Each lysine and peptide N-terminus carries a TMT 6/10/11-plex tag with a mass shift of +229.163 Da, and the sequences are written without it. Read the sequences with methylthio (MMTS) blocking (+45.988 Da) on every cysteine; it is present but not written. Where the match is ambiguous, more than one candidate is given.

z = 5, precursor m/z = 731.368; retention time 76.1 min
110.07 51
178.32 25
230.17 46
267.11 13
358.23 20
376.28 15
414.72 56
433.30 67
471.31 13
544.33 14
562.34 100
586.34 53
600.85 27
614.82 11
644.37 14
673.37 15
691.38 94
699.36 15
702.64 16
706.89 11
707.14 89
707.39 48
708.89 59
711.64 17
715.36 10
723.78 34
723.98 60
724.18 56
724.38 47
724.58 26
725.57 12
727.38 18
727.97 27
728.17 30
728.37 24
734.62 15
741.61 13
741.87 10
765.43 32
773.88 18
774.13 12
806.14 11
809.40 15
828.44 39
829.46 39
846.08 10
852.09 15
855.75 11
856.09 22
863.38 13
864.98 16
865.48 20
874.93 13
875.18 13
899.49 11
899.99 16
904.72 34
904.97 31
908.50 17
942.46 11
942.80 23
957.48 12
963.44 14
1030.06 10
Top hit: QIDQEKSELQASLEEAEASLEHEEGK and a calcium ion in place of two protons (+37.947 Da), position not fixed by the fragments
ID confidence: 0.90
Alternative assignments: none close
From protein: Myosin-4 (Myh4, Q5SX39); Protein positions: 1536-1561
Peak labels:
  376.28 y1
  433.30 y2
  562.34 y3
  691.38 y4
  828.44 y5
  414.72 y5++
  957.48 y6
  614.82 y9++
  358.23 b1
  471.31 b2
  586.34 b3
  600.85 b6++
  644.37 b7++
  708.89 b8++
  765.43 b9++
  829.46 b10++
  864.98 b11++
  908.50 b12++
  544.33 y3-H2O
  673.37 y4-H2O
  899.49 b12-H2O++
  899.99 b12-NH3++
  727.97 prec-NH3^5
  267.11 EH internal
  110.07 immonium H
  230.17 intact tag
  728.17 prec-NH3^5 iso1
  728.37 prec-NH3^5 iso2
  865.48 b11++ iso1

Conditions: The sample was taken from Mus musculus. Conditions of this sample: strain: C57BL/6J; material: quadriceps muscle; extract: TiO2 phosphopeptide enrichment (acetyl-lysine flow-through); sex: male; mixed groups: young, aged, aged + Corylin, pooled reference. Protease: trypsin. Instrument | Orbitrap Fusion Lumos.